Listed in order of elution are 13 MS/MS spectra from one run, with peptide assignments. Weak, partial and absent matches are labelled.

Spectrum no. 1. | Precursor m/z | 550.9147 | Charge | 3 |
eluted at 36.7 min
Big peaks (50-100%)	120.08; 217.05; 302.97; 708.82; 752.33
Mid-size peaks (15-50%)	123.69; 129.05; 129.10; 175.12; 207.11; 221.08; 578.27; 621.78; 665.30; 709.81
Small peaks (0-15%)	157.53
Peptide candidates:
1. FSSSSGYGGGSSRVCGR, 90%
Modified residues: none
Chemical formula: C66H103N23O25S
Mass error: +0.4 ppm
Intensity explained: 59%
Bond coverage: 6 of 16
Observed mass: 1649.722 Da
Explained peaks: 120.08 (imm F) | 708.82 (y15²⁺) | 752.33 (y16²⁺) | 621.78 (y13²⁺) | 665.30 (y14²⁺) | 207.11 (a2) | 578.27 (y12²⁺) | 175.12 (y1)

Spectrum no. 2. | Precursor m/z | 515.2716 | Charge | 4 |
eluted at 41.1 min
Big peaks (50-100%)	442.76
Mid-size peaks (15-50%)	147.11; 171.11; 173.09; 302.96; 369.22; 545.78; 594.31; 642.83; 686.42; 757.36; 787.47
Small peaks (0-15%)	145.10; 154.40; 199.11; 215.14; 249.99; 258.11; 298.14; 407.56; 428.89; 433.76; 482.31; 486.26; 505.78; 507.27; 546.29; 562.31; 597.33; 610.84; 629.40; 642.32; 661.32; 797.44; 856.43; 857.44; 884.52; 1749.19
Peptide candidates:
1. APQ(+0.98)VYTIPPPKEQM(+15.99)AKDK, 80%
Observed mass: 2057.057 Da
Explained peaks: 594.31 (y10²⁺) | 642.83 (y11²⁺) | 757.36 (b7-NH3) | 545.78 (y9²⁺) | 147.11 (y1) | 428.89 (y11³⁺) | 610.84 (y11-CH4SO²⁺) | 597.33 (b11²⁺) | 661.32 (b6) | 562.31 (y10-CH4SO²⁺) | 298.14 (b3)

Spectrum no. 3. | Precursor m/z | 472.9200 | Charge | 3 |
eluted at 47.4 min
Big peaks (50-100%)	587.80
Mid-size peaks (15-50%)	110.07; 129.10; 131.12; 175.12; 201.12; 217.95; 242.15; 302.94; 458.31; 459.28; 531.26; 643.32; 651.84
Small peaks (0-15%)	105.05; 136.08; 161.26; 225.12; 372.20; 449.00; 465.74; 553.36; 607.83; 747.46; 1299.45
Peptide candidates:
1. IQLMQEVDRQR selected as M+1, 99%
Modified residues: none
Chemical formula: C58H102N20O19S
Intensity explained: 53%
Bond coverage: 6 of 10
Observed mass: 1415.738 Da (M+1 peak)
Explained peaks: 587.80 (y9²⁺) | 643.32 (y10-NH3²⁺) | 242.15 (b2) | 531.26 (y8²⁺) | 651.84 (y10²⁺) | 175.12 (y1) | 459.28 (y3) | 225.12 (b2-NH3) | 465.74 (y7²⁺)

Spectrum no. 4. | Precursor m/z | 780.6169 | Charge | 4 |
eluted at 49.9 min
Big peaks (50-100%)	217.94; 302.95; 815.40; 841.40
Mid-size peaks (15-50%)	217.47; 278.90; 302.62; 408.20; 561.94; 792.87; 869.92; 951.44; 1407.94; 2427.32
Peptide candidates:
1. SPLKNDKDGMMYGPPVGTYHDPSAQEAGR selected as M+1, 60%
Observed mass: 3118.438 Da (M+1 peak)
Explained peaks: 815.40 (y8) | 841.40 (y16²⁺) | 869.92 (y17²⁺) | 951.44 (y18²⁺) | 792.87 (y15²⁺) | 408.20 (y8²⁺)

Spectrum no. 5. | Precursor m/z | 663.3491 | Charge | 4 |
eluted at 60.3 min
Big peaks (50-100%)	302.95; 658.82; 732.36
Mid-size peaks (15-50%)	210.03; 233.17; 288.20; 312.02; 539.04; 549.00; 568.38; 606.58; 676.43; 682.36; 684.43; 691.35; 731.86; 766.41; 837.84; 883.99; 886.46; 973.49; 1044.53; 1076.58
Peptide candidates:
1. FLKGQKDVSALFGGSAASGFHQQ(+0.98)LR, 55%
2. FLKGQKDVSALFGGSAASGFHQ(+0.98)QLR, 35%
Observed mass: 2649.367 Da
Explained peaks (top candidate): 658.82 (y13²⁺) | 732.36 (y14²⁺) | 973.49 (y8) | 682.36 (y5) | 233.17 (a2) | 886.46 (y7) | 1044.53 (y9) | 684.43 (b6-H2O) | 288.20 (y2)

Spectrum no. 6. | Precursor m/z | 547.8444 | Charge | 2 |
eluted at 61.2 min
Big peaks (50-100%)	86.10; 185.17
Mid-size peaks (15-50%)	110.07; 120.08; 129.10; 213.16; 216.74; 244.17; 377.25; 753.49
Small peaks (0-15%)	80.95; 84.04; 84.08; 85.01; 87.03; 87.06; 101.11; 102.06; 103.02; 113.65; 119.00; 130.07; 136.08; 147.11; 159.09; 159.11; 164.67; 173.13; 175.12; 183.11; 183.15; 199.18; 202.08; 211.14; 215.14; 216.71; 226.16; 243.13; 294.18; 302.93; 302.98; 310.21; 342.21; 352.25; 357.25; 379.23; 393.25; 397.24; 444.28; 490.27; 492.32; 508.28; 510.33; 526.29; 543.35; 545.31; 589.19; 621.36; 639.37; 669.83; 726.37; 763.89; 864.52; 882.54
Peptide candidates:
1. VIEPIVSIPK, 99%
Modified residues: none
Chemical formula: C52H91N11O14
Mass error: -0.4 ppm
Intensity explained: 60%
Bond coverage: 7 of 9
Observed mass: 1093.674 Da
Explained peaks: 86.10 (imm L/I) | 185.17 (a2) | 213.16 (b2) | 753.49 (y7) | 244.17 (y2) | 129.10 (y1-H2O) | 377.25 (y7²⁺) | 882.54 (y8) | 84.04 (imm E-H2O) | 84.08 (imm K-NH3) | 543.35 (y5) | 215.14 (int. IE-CO) | 444.28 (y4) | 183.15 (int. PI-CO) | 147.11 (y1) | 102.06 (imm E) | 243.13 (int. IE) | 310.21 (int. PIV) | 397.24 (int. PIVS) | 211.14 (int. PI) | 226.16 (y2-H2O) | 510.33 (int. PIVSI) | 342.21 (b3) | 357.25 (y3) | 864.52 (y8-H2O) | 101.11 (imm K)

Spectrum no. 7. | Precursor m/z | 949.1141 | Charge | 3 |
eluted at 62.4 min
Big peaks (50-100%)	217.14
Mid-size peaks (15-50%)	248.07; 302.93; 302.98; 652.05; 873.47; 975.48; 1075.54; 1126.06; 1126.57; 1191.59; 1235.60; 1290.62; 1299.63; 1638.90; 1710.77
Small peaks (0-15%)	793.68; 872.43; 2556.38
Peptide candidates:
1. SC(+57.02)QSMTSLFSNTVSPTQDGTSSLPRR selected as M+1, 60%
Observed mass: 2844.320 Da (M+1 peak)
Explained peaks: 1126.57 (y21²⁺ iso1) | 1075.54 (y20²⁺) | 873.47 (y8) | 975.48 (y18²⁺) | 1126.06 (y21²⁺) | 248.07 (b2) | 1290.62 (y24-NH3²⁺) | 1191.59 (y22²⁺) | 1710.77 (b16-H2O)

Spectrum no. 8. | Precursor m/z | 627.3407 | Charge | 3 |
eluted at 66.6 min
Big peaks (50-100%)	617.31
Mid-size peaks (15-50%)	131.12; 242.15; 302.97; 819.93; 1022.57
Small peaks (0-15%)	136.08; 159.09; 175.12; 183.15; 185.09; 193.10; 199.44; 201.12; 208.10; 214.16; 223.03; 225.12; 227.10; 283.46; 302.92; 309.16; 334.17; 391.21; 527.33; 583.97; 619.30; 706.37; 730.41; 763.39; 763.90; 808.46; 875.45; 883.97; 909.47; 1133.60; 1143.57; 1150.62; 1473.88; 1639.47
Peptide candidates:
1. LQLNLRPVDVDPECLR, 90%
Modified residues: none
Chemical formula: C81H138N24O25S
Mass error: +0.9 ppm
Intensity explained: 55%
Bond coverage: 7 of 15
Observed mass: 1879.000 Da
Explained peaks: 617.31 (y5) | 819.93 (y14²⁺) | 242.15 (b2) | 763.90 (y13²⁺ iso1) | 225.12 (b2-NH3) | 763.39 (y13²⁺) | 875.45 (y15-NH3²⁺) | 883.97 (y15²⁺) | 309.16 (y5²⁺) | 175.12 (y1) | 706.37 (y12²⁺) | 391.21 (y3) | 227.10 (int. PE) | 214.16 (a2)

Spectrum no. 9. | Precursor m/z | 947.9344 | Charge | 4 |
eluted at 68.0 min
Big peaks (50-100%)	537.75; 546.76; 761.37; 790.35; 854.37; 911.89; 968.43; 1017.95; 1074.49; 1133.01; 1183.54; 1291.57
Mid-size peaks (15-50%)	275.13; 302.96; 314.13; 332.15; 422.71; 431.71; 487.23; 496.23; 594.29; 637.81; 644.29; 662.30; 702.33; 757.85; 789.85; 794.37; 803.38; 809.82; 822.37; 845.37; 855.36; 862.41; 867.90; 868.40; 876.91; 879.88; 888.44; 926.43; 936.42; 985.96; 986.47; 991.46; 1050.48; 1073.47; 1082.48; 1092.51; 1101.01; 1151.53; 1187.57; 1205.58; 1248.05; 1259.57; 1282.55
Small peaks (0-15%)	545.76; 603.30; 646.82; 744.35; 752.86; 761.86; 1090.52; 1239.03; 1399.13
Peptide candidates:
1. HHNSSVVTETISETTEVLDEPFEDSDSERPM(+15.99)PR selected as M+2, 95%
Modified residues: oxidation on M31
Chemical formula: C157H244N44O63S
Intensity explained: 93%
Bond coverage: 18 of 32
Observed mass: 3787.708 Da (M+2 peak)
Explained peaks: 968.43 (y16²⁺) | 537.75 (b10-H2O²⁺) | 761.37 (b7) | 911.89 (y15²⁺) | 1291.57 (y22²⁺) | 854.37 (y14²⁺) | 1017.95 (y17²⁺) | 1074.49 (b10-H2O) | 790.35 (y13²⁺ iso1) | 1183.54 (y20²⁺) | 1133.01 (y19²⁺) | 546.76 (b10²⁺) | 1082.48 (y18²⁺) | 789.85 (y13²⁺) | 662.30 (b6) | 314.13 (int. TET-H2O) | 991.46 (b9) | 986.47 (y17-CH4SO²⁺ iso1) | 487.23 (b9-H2O²⁺) | 1092.51 (b10) | 594.29 (b11-H2O²⁺) | 1259.57 (y22-CH4SO²⁺) | 496.23 (b9²⁺) | 422.71 (b8-H2O²⁺) | 868.40 (b16-NH3²⁺) | 702.33 (b13-H2O²⁺) | 1248.05 (y21²⁺) | 1205.58 (b11) | 985.96 (y17-CH4SO²⁺) | 275.13 (b2) | 757.85 (y13-CH4SO²⁺) | 879.88 (y15-CH4SO²⁺) | 644.29 (b6-H2O) | 1073.47 (y9-NH3) | 431.71 (b8²⁺) | 637.81 (b12-H2O²⁺) | 332.15 (int. TET) | 803.38 (b15-H2O²⁺) | 822.37 (y14-CH4SO²⁺) | 1187.57 (b11-H2O) | 888.44 (y7) | 1282.55 (y22-H2O²⁺) | 1151.53 (y20-CH4SO²⁺) | 845.37 (y14-H2O²⁺) | 1050.48 (y18-CH4SO²⁺) | 867.90 (b16-H2O²⁺) | 1101.01 (y19-CH4SO²⁺) | 862.41 (b8) | 876.91 (b16²⁺) | 926.43 (b17²⁺) | 1090.52 (y9) | 646.82 (b12²⁺) | 752.86 (b14-H2O²⁺) | 744.35 (b7-NH3) | 1239.03 (y21-H2O²⁺) | 761.86 (b14²⁺) | 603.30 (b11²⁺) | 545.76 (y9²⁺)

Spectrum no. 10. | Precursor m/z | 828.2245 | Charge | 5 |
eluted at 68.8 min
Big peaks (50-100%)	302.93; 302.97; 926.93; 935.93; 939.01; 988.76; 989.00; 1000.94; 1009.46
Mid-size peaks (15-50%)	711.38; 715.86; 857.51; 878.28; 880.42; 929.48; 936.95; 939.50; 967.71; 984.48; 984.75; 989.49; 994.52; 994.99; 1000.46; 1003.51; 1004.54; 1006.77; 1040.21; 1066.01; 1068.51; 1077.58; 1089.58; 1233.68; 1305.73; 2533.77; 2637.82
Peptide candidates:
1. HFAC(+57.02)EQNLLSRPDGSASFLQGDTSVLAGVYGPAEVKVSK selected as M+2, 55%
2. HFAC(+57.02)EQNLLSRPDGSASFLQ(+0.98)GDTSVLAGVYGPAEVKVSK selected as M+1, 5%
Observed mass: 4136.086 Da (M+2 peak)
Explained peaks (top candidate): 1009.46 (b18²⁺) | 935.93 (b17²⁺) | 1000.94 (b18-NH3²⁺) | 926.93 (b17-H2O²⁺) | 939.01 (y19²⁺) | 1000.46 (b18-H2O²⁺) | 994.52 (y20-NH3²⁺) | 1066.01 (b19²⁺) | 1233.68 (y12) | 857.51 (y8)

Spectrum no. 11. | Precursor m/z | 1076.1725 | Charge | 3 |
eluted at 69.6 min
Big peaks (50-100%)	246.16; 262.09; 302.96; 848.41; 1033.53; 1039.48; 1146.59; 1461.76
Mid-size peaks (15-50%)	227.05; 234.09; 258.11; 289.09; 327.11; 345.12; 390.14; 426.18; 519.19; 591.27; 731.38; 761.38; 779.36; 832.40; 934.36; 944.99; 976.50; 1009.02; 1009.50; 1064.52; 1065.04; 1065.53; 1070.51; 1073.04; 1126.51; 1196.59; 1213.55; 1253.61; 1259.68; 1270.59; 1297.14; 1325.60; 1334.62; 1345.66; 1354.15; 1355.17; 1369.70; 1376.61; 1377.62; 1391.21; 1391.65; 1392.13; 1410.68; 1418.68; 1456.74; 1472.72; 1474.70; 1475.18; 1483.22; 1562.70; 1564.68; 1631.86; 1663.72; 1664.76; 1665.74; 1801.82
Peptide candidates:
1. TC(+57.02)QENSDVFQQEQGISDLLGKSGITEDAR selected as M+1, 99%
Modified residues: carbamidomethylation on C2
Chemical formula: C132H213N39O53S
Intensity explained: 42%
Bond coverage: 18 of 28
Observed mass: 3225.496 Da (M+1 peak)
Explained peaks: 246.16 (y2) | 1033.53 (y10) | 1146.59 (y21²⁺) | 848.41 (y8) | 262.09 (b2) | 1461.76 (y14) | 1259.68 (y12) | 591.27 (y5) | 1297.14 (y24²⁺) | 1418.68 (y26²⁺) | 1253.61 (y23²⁺) | 761.38 (y7) | 976.50 (y9) | 390.14 (b3) | 731.38 (y14²⁺) | 944.99 (y18²⁺) | 1354.15 (y25²⁺) | 519.19 (b4) | 1631.86 (y16) | 1064.52 (y20-NH3²⁺) | 1073.04 (y20²⁺) | 1009.02 (y19²⁺) | 234.09 (a2) | 934.36 (b8) | 1345.66 (y25-NH3²⁺)

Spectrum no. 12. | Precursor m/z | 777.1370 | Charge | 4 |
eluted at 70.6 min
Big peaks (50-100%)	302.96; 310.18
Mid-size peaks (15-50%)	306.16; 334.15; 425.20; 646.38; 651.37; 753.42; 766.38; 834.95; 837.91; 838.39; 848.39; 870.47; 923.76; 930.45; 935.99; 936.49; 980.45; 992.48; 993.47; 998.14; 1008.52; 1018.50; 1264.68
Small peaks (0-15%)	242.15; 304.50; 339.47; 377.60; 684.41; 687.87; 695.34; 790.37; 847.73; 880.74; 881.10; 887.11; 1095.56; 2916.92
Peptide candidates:
1. LGEEQKYEEQMAYLQQKELDLIDYK selected as M+1, 90%
Modified residues: none
Chemical formula: C138H214N32O47S
Intensity explained: 35%
Bond coverage: 9 of 24
Observed mass: 3104.519 Da (M+1 peak)
Explained peaks: 310.18 (y2) | 936.49 (y15²⁺ iso1) | 870.47 (y14²⁺) | 935.99 (y15²⁺) | 425.20 (y3) | 848.39 (b14-NH3²⁺) | 1008.52 (y8) | 1264.68 (y10) | 753.42 (y12²⁺) | 651.37 (y5) | 834.95 (y13²⁺) | 687.87 (y11-H2O²⁺)

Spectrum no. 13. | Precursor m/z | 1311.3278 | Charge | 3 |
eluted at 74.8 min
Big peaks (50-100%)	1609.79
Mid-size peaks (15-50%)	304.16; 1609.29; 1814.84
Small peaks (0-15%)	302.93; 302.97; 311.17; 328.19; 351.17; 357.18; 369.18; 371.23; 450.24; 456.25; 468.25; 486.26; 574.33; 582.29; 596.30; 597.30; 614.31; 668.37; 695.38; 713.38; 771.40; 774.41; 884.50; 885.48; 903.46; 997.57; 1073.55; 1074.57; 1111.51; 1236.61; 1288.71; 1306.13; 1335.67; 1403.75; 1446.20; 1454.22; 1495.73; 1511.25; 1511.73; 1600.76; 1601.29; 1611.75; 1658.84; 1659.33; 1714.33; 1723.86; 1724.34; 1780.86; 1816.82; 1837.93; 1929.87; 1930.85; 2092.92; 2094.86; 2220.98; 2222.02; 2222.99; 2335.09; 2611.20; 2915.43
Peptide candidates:
1. GTVLDQVPVN(+0.98)PSLYLIKYDGFDC(+57.02)VYGLELNKDER selected as M+1, 55%
2. GTVLDQVPVNPSLYLIKYDGFDC(+57.02)VYGLELNKDER selected as M+2, 35%
Observed mass: 3930.962 Da (M+1 peak)
Explained peaks (top candidate): 1609.79 (y27²⁺) | 304.16 (y2) | 1814.84 (y15) | 1495.73 (y12) | 695.38 (b7-H2O) | 2220.98 (y18) | 1659.33 (y28²⁺) | 713.38 (b7) | 1454.22 (y24²⁺) | 1600.76 (y27-H2O²⁺) | 596.30 (b6-H2O) | 1511.73 (y25²⁺) | 1601.29 (y27-NH3²⁺) | 1236.61 (y10) | 774.41 (y6) | 2092.92 (y17) | 1929.87 (y16) | 1073.55 (y9) | 614.31 (b6) | 357.18 (int. LDQ) | 486.26 (b5) | 468.25 (b5-H2O) | 574.33 (int. PSLYL) | 903.46 (y7) | 1780.86 (y30²⁺) | 371.23 (b4) | 328.19 (int. VLD) | 456.25 (int. VLDQ) | 2915.43 (b26) | 1714.33 (y29-H2O²⁺) | 597.30 (b6-NH3) | 1335.67 (y11)

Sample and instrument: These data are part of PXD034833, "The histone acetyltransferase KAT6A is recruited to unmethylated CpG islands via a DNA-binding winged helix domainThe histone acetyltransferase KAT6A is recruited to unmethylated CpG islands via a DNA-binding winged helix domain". The sample is from Homo sapiens. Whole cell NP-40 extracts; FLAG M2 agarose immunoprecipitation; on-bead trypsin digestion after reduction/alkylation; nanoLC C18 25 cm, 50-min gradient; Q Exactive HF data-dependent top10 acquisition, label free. Experimental condition: strain: HEK293; material: cells; extract: FLAG immunoprecipitation. Digestion protease: trypsin. Spectra were acquired by HCD fragmentation; the instrument was Q Exactive HF.